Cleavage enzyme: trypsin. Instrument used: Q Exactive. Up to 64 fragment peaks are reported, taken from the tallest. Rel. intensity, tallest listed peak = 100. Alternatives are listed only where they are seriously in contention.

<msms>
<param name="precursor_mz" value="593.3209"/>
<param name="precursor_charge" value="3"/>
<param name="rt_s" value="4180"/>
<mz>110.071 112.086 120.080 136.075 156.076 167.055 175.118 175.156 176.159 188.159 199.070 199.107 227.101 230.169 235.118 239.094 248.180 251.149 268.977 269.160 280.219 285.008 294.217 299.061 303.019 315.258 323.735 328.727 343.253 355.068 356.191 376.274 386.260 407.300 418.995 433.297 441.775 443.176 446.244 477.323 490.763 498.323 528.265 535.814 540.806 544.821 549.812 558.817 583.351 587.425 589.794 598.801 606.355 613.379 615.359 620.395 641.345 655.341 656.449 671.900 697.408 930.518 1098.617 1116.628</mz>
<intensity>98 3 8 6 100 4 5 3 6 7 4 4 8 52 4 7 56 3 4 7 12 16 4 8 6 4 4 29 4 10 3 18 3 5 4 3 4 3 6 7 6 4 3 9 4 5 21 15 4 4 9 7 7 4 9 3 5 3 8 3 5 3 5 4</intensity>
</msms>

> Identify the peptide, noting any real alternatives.
(+229.16)-K(+229.16)S(+79.97)PESEILSLH
Confidence: near certain, 99%

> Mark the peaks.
{"imm. H": 110.071, "y1": 156.076, "int. PE-CO": 199.107, "int. PE": 227.101, "whole tag": 230.169, "y2-H2O": 251.149, "y2": 269.160, "b1²⁺": 294.217, "b2-H3PO4²⁺": 328.727, "y3": 356.191, "b4-H3PO4²⁺": 441.775, "int. PESE": 443.176, "b4²⁺": 490.763, "b6-H3PO4²⁺": 549.812, "b1": 587.425, "b6-H2O²⁺": 589.794, "b6²⁺": 598.801, "b7-H3PO4²⁺": 606.355, "b7²⁺": 655.341, "b2-H3PO4": 656.449, "b6-H3PO4": 1098.617}

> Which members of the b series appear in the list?
b1, b4, b6 and b7.

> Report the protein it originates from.
Microtubule-actin cross-linking factor 1, isoforms 6/7 (MACF1, O94854), residues 754 to 764.

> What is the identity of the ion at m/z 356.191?
m/z 356.191 is assigned as y3, that is, the last 3 residues (SLH), charge 1+.

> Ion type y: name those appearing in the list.
y1, y2 and y3.